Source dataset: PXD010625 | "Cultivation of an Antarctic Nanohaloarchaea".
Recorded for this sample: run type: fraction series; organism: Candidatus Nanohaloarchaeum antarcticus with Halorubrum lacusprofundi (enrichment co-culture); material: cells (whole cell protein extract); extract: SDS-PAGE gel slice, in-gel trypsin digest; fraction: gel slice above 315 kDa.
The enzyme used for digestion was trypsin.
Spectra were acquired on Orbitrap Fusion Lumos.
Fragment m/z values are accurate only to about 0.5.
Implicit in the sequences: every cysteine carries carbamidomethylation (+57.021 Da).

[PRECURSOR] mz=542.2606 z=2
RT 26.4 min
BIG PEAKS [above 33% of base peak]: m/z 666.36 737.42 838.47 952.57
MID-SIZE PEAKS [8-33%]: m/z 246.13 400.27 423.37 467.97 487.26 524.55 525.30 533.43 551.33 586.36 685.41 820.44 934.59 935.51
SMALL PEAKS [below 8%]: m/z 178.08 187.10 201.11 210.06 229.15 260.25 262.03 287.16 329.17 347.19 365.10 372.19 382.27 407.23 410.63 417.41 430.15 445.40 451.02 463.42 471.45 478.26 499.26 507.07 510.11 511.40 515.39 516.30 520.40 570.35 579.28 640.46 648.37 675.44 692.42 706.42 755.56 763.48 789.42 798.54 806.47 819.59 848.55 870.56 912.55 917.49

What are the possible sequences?
#1 MNTADQYLK - secure, 99%

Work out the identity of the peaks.
* 229.15 = b2-NH3
* 246.13 = b2
* 260.25 = y2
* 329.17 = b3-H2O
* 347.19 = b3
* 400.27 = b4-H2O
* 423.37 = y3
* 467.97 = y8-H2O++
* 516.30 = b5-NH3
* 533.43 = precursor-H2O++
* 551.33 = y4
* 648.37 = y5-H2O
* 666.36 = y5
* 737.42 = y6
* 820.44 = y7-H2O
* 838.47 = y7
* 934.59 = y8-H2O
* 935.51 = y8-NH3
* 952.57 = y8

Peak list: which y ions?
y2, y3, y4, y5, y6, y7 and y8.